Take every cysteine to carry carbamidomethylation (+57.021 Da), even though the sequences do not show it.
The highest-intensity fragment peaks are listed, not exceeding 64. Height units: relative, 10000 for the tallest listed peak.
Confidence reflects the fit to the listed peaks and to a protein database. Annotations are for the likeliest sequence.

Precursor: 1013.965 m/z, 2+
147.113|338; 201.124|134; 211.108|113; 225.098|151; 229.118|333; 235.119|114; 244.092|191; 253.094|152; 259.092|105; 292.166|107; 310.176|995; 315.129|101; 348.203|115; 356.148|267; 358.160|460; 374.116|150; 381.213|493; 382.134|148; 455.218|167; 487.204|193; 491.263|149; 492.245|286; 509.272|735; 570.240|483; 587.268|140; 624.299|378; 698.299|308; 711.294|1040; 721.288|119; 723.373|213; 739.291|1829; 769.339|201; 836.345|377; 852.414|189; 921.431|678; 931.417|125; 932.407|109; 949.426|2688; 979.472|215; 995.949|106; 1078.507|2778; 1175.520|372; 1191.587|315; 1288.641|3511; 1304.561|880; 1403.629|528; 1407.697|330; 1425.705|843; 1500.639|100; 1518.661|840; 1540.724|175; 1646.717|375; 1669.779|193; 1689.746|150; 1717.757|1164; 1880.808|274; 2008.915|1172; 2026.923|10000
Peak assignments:
147.11  y1 +K
310.18  y2 +Y
381.21  y3 +A
509.27  y4 +Q
624.30  y5 +D
723.37  y6 +V
852.41  y7 +E
1078.51  y9 +PE
1191.59  y10 +I
1288.64  y11 +P
1425.71  y12 +H
1540.72  y13 +D
1669.78  y14 +E
229.12  b2 +(+27.99)-TV
358.16  b3 +E
487.20  b4 +E
739.29  b6 +DH
836.35  b7 +P
949.43  b8 +I
1175.52  b10 +PE
1304.56  b11 +E
1403.63  b12 +V
1518.66  b13 +D
1646.72  b14 +Q
1717.76  b15 +A
1880.81  b16 +Y
292.17  y2-18
491.26  y4-18
492.25  y4-17
1407.70  y12-18
211.11  b2-18
931.42  b8-18
1500.64  b13-18
932.41  b16-17^2
201.12  a2
711.29  a6
921.43  a8
2026.92  prec
225.10  int(DH-28)
235.12  int(HP)
244.09  int(DQ)
253.09  int(DH)
259.09  int(EE)
315.13  int(DQA)
348.20  int(HPI)
382.13  int(EDH)
570.24  int(PEEVD)
698.30  int(PEEVDQ)
Candidates, best first:
- (+27.99)-TVEEDHPIPEEVDQAYK (more likely than not, 80%)
- T(+27.99)VEEDHPIPEEVDQAYK (less likely, 5%)
Precursor neutral mass: 2025.915 Da

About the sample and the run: Species sampled: Sordaria macrospora. Conditions of this sample: material: mycelium; medium: biomalt maize medium (BMM), liquid; time: 3 days growth; extract: anti-TagRFP-T pulldown, in-gel tryptic digest. Cleavage enzyme: trypsin. Tandem mass spectra were obtained on Q Exactive HF. Note that fragments of known charge are reported as if singly charged.